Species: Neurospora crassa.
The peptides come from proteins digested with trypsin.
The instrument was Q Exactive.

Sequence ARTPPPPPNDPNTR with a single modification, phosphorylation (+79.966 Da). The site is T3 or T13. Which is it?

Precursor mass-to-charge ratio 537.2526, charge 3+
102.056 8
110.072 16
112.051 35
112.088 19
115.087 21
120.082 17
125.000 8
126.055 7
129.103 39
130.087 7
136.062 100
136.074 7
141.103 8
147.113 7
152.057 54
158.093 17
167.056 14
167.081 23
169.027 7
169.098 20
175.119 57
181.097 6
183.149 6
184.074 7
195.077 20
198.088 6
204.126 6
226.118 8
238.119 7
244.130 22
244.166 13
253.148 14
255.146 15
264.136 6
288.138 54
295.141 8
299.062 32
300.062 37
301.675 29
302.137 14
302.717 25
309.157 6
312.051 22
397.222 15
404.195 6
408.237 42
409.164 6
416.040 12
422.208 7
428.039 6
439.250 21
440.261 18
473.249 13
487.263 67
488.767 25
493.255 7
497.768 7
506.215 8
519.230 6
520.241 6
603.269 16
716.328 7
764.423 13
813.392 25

The assignment to T3 agrees with y4++ at 244.130, y4 at 487.263 and y7 at 813.392, while the assignment to T13 does not. The peptide is ART[+79.9663]PPPPPNDPNTR, with the modification on T3.

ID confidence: 0.99
Assigned peaks: y1 = 175.119, y4 = 487.263, y4++ = 244.130, y6 = 716.328, y7 = 813.392, b3 = 409.164, b4 = 506.215, b5 = 603.269, b5++ = 302.137, y1-NH3 = 158.093, b4-H3PO4 = 408.237, b5-H3PO4++ = 253.148, b6-H3PO4++ = 301.675, internal-PPN = 309.157, imm(R-NH3) = 112.088